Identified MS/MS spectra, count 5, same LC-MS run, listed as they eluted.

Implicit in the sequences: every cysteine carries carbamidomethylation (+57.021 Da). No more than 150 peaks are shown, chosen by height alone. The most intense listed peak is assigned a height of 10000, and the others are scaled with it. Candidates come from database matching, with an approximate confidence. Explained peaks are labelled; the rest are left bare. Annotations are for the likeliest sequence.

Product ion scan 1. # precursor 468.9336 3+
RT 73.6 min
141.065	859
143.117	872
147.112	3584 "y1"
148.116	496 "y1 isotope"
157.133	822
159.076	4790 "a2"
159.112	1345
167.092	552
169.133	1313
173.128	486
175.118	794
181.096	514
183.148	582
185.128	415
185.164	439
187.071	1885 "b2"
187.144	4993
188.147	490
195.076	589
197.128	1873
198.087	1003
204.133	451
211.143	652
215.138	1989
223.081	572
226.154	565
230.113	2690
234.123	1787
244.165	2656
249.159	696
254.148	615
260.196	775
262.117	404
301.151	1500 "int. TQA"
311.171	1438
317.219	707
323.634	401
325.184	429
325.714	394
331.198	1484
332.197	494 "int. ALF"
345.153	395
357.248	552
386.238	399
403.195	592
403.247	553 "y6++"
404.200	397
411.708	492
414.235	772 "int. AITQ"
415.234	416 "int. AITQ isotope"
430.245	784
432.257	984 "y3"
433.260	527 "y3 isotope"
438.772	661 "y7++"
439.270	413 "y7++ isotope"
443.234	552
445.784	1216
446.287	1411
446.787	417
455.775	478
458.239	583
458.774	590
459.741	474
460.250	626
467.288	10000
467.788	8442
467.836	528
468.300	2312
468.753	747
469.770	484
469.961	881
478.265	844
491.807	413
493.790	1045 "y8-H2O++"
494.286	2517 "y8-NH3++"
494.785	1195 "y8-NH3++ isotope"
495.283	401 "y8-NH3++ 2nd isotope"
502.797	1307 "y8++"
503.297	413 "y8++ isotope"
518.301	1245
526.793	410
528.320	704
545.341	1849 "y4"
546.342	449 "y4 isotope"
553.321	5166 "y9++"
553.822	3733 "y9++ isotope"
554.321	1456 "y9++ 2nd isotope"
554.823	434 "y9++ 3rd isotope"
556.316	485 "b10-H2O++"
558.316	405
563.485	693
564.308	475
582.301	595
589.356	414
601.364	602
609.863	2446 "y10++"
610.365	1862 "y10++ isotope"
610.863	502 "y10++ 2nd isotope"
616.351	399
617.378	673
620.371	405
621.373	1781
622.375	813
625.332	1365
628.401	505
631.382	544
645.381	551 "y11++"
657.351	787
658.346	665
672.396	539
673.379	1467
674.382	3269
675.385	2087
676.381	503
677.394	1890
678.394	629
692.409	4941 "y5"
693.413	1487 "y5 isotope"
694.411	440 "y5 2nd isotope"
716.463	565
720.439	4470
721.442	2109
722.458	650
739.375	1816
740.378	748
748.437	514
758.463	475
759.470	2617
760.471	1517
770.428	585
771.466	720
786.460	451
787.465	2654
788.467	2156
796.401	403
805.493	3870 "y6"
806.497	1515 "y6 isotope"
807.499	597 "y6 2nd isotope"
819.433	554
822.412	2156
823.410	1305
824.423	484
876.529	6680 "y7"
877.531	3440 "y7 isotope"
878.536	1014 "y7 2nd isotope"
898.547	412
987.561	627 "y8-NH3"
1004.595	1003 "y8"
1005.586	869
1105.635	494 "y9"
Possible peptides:
1. DAITQALFLREK (very high)
Precursor mass error: +1.2 ppm
Protein's organism: Homo sapiens
Order not fixed by the main ion series: R10-E11

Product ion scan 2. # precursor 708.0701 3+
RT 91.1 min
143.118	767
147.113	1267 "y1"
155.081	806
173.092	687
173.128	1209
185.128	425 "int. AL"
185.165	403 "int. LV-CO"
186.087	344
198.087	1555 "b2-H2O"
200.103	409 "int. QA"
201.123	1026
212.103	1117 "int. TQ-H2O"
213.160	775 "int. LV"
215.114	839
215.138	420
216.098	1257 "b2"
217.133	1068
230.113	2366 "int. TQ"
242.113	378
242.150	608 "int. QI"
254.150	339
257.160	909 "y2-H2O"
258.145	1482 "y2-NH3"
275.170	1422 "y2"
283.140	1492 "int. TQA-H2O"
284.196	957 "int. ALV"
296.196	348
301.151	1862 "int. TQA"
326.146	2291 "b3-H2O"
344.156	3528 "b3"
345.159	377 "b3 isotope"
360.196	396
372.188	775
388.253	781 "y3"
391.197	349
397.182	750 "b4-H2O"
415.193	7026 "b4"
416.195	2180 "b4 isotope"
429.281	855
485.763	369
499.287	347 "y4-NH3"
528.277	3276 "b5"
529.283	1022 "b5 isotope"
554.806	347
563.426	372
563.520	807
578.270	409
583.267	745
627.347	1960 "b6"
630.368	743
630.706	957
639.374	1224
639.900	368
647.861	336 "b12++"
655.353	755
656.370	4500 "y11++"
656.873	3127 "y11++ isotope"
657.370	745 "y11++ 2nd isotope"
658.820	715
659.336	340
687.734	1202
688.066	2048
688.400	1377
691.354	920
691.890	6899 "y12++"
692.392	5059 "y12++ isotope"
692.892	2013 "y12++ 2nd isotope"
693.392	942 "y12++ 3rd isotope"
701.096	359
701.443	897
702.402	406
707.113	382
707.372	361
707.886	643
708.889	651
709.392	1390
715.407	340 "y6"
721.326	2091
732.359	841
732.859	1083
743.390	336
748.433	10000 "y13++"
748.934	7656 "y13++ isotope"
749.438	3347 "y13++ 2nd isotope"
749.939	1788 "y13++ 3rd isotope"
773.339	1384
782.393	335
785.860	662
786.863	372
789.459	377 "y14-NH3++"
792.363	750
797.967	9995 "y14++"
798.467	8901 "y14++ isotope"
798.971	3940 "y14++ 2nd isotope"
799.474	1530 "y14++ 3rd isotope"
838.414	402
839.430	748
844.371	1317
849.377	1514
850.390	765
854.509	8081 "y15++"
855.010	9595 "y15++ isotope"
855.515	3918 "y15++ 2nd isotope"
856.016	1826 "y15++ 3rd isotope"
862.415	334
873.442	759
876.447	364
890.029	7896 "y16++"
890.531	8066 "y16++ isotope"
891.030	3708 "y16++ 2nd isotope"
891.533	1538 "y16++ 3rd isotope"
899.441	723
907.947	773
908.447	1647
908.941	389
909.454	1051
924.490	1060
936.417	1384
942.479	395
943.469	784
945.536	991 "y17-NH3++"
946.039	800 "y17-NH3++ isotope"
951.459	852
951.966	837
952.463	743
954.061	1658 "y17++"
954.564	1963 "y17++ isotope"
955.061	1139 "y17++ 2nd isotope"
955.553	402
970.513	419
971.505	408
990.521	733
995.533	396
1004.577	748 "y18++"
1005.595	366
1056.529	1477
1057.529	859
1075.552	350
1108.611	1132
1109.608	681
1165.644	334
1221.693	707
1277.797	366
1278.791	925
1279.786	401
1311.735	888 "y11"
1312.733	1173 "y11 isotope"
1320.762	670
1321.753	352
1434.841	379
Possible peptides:
1. [Carbamyl]-ATQALVLAPTRELAQQIQK (very high)
Precursor mass error: -1.0 ppm
Protein's organism: Homo sapiens
Order not fixed by the main ion series: P9-E12, A14-Q16

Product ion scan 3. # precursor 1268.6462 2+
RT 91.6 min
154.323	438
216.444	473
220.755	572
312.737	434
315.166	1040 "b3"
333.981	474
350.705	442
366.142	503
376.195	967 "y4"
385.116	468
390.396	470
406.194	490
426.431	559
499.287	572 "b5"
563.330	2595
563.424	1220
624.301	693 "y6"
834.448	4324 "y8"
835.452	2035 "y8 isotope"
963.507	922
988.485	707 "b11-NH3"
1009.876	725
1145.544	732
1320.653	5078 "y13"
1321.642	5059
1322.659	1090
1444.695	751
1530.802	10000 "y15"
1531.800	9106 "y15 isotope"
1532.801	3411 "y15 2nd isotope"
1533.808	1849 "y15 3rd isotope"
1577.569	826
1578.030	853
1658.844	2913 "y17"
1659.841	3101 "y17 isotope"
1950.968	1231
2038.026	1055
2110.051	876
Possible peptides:
1. NSILASSGFGAPLPSSSQPLTFGSGR as its M+1 isotope (high)
Protein's organism: Homo sapiens
Order not fixed by the main ion series: N1-I3, L4-A5, S6-F9, G10-A11, P12-L13, P14-Q18, P19-L20, T21-F22, G23-R26

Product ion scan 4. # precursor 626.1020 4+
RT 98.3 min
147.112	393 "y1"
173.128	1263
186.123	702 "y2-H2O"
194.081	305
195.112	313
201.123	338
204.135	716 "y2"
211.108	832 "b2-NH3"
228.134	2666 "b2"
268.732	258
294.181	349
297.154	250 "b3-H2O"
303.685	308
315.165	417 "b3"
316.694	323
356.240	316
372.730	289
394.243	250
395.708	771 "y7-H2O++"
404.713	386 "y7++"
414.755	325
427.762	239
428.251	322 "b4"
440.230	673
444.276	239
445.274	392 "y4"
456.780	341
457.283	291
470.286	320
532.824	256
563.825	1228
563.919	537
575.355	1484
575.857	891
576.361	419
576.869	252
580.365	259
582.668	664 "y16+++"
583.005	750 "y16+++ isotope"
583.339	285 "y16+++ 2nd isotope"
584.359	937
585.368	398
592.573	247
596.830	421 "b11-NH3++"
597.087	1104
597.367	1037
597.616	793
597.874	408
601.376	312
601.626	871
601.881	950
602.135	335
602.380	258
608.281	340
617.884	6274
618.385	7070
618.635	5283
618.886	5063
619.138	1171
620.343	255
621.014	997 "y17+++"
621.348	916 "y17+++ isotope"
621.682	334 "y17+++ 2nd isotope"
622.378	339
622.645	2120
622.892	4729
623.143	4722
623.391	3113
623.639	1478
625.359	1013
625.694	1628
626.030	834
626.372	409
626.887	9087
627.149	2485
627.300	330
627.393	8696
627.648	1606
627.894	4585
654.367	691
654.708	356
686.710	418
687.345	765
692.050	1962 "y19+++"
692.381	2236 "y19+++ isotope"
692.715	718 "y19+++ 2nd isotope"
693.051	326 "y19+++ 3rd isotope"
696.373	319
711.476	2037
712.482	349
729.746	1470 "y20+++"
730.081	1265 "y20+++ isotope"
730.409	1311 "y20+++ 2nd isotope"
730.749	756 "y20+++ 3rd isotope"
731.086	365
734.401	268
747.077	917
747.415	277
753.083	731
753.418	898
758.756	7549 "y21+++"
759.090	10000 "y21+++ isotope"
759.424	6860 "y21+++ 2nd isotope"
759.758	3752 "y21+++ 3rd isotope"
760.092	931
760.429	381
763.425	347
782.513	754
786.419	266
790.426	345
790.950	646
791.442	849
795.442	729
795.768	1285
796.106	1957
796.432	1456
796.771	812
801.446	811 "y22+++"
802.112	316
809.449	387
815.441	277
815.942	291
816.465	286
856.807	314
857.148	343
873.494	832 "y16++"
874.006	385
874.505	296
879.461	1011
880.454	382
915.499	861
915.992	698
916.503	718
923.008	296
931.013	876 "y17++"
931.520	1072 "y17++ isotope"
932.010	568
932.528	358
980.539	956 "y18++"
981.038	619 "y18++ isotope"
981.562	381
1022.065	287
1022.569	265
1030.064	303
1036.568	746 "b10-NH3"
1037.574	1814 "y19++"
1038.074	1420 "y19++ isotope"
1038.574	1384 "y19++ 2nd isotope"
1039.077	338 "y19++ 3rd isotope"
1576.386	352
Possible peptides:
1. VQSLNVDAIIRGGLTRFTDQLGK (very high)
Precursor mass error: +1.1 ppm
Protein's organism: Homo sapiens
Order not fixed by the main ion series: A8-R16, F17-D19, Q20-L21

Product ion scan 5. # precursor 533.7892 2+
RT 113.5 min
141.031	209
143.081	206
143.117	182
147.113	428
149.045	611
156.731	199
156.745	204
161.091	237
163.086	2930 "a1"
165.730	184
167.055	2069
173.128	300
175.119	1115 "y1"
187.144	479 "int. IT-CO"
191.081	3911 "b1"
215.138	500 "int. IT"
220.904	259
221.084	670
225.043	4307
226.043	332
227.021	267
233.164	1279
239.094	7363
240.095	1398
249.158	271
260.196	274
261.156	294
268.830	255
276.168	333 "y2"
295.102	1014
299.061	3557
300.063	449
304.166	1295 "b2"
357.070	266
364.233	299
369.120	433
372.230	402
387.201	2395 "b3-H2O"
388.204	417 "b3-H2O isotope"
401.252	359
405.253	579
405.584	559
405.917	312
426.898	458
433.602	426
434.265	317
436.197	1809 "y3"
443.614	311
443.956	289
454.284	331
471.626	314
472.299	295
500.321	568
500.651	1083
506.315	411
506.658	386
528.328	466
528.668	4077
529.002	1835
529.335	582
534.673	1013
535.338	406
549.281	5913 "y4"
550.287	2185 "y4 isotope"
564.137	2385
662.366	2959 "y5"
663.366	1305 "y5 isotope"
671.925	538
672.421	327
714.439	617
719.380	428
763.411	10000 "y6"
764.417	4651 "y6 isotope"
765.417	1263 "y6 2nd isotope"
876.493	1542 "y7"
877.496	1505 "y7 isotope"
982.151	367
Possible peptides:
1. [Carbamyl]-FITILCTR (very high)
Precursor mass error: -0.2 ppm
Order not fixed by the main ion series: none

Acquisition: Sample organism: Homo sapiens. Proteins were digested with trypsin. Peptides were fragmented with HCD.